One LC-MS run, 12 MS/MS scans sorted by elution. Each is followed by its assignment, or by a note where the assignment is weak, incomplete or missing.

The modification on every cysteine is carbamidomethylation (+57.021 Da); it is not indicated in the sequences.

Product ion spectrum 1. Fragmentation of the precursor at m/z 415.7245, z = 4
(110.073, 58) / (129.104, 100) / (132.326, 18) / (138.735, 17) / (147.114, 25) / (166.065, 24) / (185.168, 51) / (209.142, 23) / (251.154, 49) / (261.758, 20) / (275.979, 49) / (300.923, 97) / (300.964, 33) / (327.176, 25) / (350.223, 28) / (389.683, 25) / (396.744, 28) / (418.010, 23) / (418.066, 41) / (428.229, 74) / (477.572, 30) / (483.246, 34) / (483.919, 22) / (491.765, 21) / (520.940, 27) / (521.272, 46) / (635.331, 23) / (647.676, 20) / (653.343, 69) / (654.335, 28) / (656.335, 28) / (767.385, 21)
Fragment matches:
y1 147.114
y4 428.229
y6 653.343
y6²⁺ 327.176
y7 767.385
y9²⁺ 491.765
y13³⁺ 483.246
y14³⁺ 520.940
b3 350.223
y1-H2O 129.104
y6-H2O 635.331
a2 185.168
immonium H 110.073
y14³⁺+i 521.272
Top candidate: VIHVNDSKNPQGSHK, strong, 95%
Species: Carnobacterium maltaromaticum

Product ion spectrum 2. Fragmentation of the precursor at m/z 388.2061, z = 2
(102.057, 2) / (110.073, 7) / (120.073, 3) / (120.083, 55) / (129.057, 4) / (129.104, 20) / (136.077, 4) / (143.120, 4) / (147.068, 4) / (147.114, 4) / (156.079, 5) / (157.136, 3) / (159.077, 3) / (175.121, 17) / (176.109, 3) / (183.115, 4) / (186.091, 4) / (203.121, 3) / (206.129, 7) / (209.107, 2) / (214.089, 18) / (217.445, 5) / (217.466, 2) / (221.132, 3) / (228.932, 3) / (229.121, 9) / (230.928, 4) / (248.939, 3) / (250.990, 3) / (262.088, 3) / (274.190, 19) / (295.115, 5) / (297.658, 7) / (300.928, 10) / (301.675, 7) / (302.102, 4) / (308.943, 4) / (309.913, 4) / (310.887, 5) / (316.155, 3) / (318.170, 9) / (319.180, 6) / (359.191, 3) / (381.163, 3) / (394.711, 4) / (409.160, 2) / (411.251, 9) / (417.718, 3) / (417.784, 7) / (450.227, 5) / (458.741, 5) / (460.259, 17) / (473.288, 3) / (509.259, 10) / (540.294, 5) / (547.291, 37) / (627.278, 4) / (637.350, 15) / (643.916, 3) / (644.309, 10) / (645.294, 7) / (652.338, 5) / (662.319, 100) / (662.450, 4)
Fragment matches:
y1 147.114
y4 460.259
y5 547.291
y6 662.319
b2 229.121
b3 316.155
y1-H2O 129.104
y6-H2O 644.309
y6-NH3 645.294
Top candidate: IDSANQK, very weak, 35%

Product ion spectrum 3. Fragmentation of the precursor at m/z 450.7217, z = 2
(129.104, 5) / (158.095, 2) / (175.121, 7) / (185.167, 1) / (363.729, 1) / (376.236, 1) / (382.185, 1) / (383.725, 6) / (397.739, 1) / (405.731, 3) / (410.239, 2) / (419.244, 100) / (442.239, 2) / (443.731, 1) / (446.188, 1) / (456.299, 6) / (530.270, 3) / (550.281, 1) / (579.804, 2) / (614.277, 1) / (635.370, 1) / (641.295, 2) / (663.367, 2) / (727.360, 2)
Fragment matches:
y6 641.295
Top candidate: MKAGDLHE, weak, 60%

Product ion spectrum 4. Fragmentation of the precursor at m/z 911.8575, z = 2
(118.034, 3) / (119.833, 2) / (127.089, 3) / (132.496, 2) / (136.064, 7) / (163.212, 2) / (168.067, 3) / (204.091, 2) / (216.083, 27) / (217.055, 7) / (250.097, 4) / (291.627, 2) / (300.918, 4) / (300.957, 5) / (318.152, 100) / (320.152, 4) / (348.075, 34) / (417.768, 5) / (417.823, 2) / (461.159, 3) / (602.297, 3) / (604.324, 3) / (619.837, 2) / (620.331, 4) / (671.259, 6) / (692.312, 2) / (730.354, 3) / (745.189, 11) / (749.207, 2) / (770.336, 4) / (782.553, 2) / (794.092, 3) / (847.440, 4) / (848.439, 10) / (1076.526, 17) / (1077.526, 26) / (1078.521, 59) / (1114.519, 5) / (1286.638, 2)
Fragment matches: nothing assigned
Top candidate: no peptide assigned

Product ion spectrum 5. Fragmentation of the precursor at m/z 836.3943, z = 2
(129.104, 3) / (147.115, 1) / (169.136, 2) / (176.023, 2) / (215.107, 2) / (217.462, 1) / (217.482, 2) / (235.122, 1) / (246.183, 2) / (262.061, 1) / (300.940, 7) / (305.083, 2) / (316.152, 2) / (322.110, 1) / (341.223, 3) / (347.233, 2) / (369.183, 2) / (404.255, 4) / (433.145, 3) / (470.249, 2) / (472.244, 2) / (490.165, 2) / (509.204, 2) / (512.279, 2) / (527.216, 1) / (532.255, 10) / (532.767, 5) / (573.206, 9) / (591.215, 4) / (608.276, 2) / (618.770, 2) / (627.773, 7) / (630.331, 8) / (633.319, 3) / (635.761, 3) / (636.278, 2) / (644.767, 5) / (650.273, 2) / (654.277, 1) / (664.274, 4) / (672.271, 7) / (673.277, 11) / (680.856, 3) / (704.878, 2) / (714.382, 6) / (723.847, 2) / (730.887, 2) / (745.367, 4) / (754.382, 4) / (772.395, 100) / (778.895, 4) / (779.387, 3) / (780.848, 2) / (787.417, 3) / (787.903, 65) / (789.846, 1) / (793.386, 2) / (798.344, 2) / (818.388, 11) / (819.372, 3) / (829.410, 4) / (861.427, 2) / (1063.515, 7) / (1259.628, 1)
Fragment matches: nothing assigned
Top candidate: no peptide assigned

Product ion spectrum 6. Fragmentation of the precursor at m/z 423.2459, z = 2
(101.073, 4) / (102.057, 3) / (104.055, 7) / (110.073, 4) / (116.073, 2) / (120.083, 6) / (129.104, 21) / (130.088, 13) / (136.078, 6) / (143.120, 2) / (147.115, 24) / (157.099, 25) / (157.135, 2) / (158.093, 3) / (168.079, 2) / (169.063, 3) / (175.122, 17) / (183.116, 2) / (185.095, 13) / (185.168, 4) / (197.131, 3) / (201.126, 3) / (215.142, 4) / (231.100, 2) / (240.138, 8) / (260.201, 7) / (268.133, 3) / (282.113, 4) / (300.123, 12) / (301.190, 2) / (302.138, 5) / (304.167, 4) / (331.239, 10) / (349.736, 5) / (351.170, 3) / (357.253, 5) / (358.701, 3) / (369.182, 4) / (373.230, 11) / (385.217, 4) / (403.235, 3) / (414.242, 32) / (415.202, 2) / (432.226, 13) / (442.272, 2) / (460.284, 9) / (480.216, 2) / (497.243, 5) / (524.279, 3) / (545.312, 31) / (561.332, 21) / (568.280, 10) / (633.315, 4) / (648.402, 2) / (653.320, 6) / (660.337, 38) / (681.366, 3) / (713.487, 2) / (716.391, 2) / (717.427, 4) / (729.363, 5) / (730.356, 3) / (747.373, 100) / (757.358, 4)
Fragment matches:
y1 147.115
y2 260.201
y3 331.239
y4 460.284
y5 561.332
y7 717.427
y1-H2O 129.104
y1-NH3 130.088
y4-H2O 442.272
b2-H2O 168.079
b2-NH3 169.063
b3-NH3 268.133
b4-NH3 369.182
b5-H2O 497.243
b6-H2O 568.280
b7-H2O 681.366
a1 101.073
a2 158.093
parent-H2O²⁺ 414.242
internal TEA 302.138
immonium E 102.057
Top candidate: QGVTEALK, very strong, 98%
Species: Carnobacterium maltaromaticum

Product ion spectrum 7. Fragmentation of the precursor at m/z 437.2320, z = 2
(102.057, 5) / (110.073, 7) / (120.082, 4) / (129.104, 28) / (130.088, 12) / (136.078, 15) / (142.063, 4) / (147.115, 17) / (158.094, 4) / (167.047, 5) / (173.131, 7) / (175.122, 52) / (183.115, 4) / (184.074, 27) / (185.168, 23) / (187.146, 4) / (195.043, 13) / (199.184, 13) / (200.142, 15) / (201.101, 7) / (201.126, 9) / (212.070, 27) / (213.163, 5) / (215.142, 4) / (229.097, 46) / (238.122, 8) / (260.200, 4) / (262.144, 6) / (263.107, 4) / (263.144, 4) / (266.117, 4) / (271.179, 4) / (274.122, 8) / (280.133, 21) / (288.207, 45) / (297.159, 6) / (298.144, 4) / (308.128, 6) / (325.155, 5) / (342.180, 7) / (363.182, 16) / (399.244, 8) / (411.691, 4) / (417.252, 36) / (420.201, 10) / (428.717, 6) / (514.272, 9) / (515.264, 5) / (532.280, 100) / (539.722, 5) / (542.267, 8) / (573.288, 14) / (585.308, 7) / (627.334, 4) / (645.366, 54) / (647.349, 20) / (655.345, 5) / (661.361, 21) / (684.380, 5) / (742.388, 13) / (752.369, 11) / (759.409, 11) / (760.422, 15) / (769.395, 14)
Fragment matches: nothing assigned
Top candidate: none found

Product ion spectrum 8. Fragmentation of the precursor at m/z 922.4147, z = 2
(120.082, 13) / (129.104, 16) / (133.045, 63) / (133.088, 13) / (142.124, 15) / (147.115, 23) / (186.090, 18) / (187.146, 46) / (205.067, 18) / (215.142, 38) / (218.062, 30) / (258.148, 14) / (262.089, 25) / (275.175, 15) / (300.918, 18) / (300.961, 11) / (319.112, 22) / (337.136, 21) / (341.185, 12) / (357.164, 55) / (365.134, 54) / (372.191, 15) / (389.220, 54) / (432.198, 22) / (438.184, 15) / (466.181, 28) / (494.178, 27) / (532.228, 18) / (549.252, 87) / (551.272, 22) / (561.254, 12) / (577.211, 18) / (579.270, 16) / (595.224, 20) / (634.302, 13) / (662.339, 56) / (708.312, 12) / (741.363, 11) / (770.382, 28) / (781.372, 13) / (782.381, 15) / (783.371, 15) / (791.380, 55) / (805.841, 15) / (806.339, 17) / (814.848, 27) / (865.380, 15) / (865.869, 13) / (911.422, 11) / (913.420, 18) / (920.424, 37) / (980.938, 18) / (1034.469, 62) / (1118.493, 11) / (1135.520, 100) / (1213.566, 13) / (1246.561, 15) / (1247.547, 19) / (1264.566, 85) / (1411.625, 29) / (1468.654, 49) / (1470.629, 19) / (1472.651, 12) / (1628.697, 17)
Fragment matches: nothing assigned
Top candidate: no confident match

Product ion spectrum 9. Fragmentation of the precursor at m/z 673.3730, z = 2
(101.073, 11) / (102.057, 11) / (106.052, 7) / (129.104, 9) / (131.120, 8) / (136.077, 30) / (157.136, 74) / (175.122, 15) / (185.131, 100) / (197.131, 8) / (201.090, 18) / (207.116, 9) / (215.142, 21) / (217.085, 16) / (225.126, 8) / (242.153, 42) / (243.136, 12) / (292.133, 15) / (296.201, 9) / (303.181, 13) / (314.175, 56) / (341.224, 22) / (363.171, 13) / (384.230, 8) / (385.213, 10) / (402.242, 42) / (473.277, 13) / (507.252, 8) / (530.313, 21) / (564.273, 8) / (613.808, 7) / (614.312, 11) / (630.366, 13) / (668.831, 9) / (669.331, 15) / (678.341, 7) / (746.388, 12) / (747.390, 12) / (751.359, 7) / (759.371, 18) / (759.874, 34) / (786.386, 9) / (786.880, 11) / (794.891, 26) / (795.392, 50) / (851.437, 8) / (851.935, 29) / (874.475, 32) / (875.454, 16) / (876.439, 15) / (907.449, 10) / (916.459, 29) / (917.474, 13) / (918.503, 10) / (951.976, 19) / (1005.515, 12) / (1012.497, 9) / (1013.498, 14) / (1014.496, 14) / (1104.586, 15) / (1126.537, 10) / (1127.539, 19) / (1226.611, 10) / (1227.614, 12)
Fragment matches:
y9 874.475
y10 1005.515
y11 1104.586
b2 242.153
b3 341.224
y1-H2O 129.104
b2-NH3 225.126
immonium Q 101.073
Top candidate: IQVMPSTLSGGQK, moderate, 65%
Probably co-isolated: LAEIAYQVNHETDNIGAR (3+, m/z 672.01): y1 175.122, b2 185.131, y3 303.181, b3 314.175, y5 530.313, y7 746.388, y9 1012.497, y10 1126.537

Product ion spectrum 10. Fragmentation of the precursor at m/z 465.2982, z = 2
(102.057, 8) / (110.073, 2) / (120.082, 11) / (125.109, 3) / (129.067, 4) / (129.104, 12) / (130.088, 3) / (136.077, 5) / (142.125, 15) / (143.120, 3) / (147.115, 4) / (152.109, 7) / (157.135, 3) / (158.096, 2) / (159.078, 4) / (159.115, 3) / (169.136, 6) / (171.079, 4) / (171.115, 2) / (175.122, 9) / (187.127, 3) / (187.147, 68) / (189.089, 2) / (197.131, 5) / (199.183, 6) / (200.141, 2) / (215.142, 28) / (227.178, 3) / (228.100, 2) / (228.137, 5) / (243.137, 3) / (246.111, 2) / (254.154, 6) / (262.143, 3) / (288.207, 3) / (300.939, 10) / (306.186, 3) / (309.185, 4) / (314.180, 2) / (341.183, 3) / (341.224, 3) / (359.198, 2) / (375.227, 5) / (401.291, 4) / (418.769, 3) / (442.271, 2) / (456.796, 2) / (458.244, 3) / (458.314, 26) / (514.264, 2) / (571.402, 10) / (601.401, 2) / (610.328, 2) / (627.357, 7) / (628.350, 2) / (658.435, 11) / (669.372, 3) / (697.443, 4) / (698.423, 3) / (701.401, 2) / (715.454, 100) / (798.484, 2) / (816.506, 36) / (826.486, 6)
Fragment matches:
y1 175.122
y2 288.207
y3 401.291
y4 458.314
y5 571.402
y6 658.435
y7 715.454
y8 816.506
b2 215.142
b4 359.198
y1-NH3 158.096
y7-H2O 697.443
y7-NH3 698.423
b2-H2O 197.131
b3-H2O 254.154
b4-H2O 341.183
a2 187.147
internal LG-CO 143.120
internal TG 159.078
internal LG 171.115
internal LL-CO 199.183
internal LL 227.178
internal TGS-H2O 228.100
internal TGS 246.111
Top candidate: LTGSLGLLR, very strong, 99%
Species: Carnobacterium maltaromaticum

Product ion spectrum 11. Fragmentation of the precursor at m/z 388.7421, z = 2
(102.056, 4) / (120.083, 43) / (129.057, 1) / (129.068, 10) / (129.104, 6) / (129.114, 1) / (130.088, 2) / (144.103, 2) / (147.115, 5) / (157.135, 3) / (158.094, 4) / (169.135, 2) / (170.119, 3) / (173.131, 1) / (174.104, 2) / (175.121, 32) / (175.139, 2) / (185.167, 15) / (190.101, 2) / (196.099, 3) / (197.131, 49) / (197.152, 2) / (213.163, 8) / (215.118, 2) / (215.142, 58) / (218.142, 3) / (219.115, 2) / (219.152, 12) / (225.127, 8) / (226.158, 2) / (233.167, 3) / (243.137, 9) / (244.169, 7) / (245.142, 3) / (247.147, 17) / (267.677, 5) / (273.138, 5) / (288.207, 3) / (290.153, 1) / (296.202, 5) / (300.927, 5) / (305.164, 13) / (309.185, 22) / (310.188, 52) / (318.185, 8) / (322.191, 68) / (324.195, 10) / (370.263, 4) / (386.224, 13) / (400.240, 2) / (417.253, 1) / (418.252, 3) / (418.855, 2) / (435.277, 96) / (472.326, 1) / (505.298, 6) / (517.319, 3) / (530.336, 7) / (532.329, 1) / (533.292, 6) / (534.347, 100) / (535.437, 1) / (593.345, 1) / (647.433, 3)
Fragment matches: nothing assigned
Top candidate: unknown

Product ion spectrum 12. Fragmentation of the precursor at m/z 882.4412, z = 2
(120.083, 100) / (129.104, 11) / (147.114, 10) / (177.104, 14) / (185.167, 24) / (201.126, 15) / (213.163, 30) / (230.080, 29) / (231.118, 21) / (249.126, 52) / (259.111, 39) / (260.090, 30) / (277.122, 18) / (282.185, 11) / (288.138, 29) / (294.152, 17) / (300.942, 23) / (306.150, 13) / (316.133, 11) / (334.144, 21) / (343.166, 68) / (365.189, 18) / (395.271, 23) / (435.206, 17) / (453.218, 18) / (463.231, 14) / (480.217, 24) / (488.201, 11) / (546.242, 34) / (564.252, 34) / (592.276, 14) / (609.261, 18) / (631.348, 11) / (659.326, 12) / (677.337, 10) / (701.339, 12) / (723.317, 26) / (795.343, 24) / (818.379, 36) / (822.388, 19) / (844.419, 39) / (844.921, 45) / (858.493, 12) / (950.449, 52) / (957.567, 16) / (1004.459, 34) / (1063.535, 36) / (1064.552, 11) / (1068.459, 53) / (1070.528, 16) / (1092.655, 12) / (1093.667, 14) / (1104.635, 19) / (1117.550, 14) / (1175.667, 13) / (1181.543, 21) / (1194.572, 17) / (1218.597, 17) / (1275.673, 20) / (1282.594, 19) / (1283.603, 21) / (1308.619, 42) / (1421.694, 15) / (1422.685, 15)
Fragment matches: nothing assigned
Top candidate: none found

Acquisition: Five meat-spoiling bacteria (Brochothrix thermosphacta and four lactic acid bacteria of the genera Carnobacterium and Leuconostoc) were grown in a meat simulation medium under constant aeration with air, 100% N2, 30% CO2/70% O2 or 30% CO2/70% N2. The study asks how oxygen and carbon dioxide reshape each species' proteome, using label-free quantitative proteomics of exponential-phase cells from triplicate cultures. Experimental condition: material: bacterial cells; medium: meat simulation medium; time: exponential growth phase. Digested with trypsin. Recorded with HCD fragmentation (instrument: Q Exactive HF-X).